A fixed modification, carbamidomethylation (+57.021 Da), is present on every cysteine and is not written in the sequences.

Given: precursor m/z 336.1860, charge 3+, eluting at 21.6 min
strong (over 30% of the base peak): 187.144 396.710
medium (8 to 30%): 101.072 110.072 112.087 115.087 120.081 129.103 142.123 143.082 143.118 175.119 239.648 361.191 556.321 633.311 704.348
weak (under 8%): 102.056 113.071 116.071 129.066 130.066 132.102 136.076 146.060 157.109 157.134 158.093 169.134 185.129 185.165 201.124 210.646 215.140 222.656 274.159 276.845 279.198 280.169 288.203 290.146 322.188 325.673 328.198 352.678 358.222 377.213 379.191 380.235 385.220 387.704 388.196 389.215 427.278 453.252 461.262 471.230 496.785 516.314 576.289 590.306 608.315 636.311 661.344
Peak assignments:
175.119 y1
322.188 y2
239.648 y3(2+)
325.673 y5(2+)
361.191 y6(2+)
396.710 y7(2+)
453.252 y8(2+)
215.140 b2
157.109 y1-H2O
158.093 y1-NH3
461.262 y3-NH3
576.289 y4-NH3
633.311 y5-NH3
704.348 y6-NH3
352.678 y6-NH3(2+)
387.704 y7-H2O(2+)
388.196 y7-NH3(2+)
187.144 a2
101.072 int AG-CO
115.087 int AA-CO
129.066 int AG
143.082 int AA
157.134 int IA-CO
185.129 int IA
112.087 imm. R-NH3
120.081 imm. F
Sequence: TIAAGDRFR
Est. probability: 99%
Alternatives: nothing close
Theoretical neutral mass: 1005.5356 Da
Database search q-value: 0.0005
Precursor neutral mass: 1005.536 Da
Termini: one end was not made by the enzyme
Order not fixed by the main ion series: G5-D6

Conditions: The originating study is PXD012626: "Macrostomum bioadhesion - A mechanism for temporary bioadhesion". The sample derives from Macrostomum lignano. The sample: strain: DV1; material: tail tissue; extract: deglycosylated. Proteins were subjected to digestion with Lys-N. Fragmentation by HCD; spectra measured on Q Exactive.